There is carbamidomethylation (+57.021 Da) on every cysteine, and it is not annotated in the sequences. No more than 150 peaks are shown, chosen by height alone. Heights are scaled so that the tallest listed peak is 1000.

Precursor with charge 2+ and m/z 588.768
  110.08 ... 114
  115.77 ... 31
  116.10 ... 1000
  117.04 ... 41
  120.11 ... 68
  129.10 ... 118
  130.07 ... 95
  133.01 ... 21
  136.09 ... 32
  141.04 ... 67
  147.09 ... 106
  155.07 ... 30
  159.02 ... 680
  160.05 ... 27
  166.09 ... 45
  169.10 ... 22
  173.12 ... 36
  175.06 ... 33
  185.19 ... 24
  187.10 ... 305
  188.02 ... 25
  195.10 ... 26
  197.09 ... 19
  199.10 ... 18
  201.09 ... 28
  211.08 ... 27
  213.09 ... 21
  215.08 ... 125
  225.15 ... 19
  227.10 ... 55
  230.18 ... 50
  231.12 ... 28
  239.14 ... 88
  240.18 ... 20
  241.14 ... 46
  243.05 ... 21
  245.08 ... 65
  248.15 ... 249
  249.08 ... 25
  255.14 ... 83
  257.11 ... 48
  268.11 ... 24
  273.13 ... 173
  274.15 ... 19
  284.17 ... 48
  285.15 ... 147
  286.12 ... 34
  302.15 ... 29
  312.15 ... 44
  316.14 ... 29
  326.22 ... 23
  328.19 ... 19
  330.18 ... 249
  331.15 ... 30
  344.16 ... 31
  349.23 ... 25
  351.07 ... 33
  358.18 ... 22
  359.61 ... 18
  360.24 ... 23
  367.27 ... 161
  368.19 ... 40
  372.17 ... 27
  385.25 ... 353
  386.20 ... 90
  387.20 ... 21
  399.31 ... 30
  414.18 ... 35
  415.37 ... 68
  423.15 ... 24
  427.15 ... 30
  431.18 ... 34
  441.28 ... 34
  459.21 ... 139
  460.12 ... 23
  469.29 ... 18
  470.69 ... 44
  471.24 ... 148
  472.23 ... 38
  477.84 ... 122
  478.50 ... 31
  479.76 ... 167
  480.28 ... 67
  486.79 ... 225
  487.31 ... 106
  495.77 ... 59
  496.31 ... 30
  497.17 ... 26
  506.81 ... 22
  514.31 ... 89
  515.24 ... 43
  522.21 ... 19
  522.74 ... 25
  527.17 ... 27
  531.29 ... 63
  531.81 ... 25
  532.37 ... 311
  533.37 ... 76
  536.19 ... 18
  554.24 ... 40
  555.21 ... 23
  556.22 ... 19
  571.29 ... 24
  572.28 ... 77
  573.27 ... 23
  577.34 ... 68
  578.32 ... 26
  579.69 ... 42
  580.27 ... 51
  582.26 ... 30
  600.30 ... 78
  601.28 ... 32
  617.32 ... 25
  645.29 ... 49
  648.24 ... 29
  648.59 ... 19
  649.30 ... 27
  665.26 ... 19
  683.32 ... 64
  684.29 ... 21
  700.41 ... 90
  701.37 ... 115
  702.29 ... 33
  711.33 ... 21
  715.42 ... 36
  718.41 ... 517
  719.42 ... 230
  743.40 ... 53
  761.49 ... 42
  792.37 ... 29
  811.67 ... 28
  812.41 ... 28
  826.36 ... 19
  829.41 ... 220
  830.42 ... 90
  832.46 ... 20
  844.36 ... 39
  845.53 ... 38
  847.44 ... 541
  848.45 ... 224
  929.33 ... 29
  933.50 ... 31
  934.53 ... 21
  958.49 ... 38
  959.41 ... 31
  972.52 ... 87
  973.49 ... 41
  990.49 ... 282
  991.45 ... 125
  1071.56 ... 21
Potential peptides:
#1 DAE[Methyl]EWFHTK (90%)
Theoretical neutral mass: 1175.5247 Da; Explained intensity: 46%; Backbone bonds with an ion: 7 of 8; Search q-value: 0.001; Protein's organism: Homo sapiens; Observed mass: 1175.521 Da
Peak labels:
  847.44 y6
  718.41 y5
  385.25 y3
  532.37 y4
  187.10 b2
  990.49 y7
  248.15 y2
  330.18 b3
  719.42 y5 13C
  486.79 y7-H2O²⁺
  848.45 y6 13C
  829.41 y6-H2O
  367.27 y3-H2O
  459.21 b4
  991.45 y7 13C
  129.10 y1-H2O
  701.37 y5-NH3
  110.08 immonium H
  147.09 y1
  386.20 y3 13C
  700.41 y5-H2O
  514.31 y4-H2O
  972.52 y7-H2O
  533.37 y4 13C
  120.11 immonium F
  230.18 y2-H2O
  645.29 b5
  312.15 b3-H2O
  441.28 b4-H2O
  702.29 y5-NH3 13C
  929.33 b7
  302.15 a3
  792.37 b6
  460.12 b4 13C
  169.10 b2-H2O

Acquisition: This sample is of Homo sapiens origin. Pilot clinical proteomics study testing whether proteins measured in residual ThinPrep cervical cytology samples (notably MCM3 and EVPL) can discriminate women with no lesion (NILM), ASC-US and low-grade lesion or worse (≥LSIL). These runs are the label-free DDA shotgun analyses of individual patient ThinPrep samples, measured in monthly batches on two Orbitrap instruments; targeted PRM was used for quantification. Conditions of this sample: material: cervical cytology cells (ThinPrep liquid-based sample); method: Orbitrap Fusion, DDA. Digestion was done with trypsin. Fragments were measured at unit resolution, so match them within 0.5 m/z.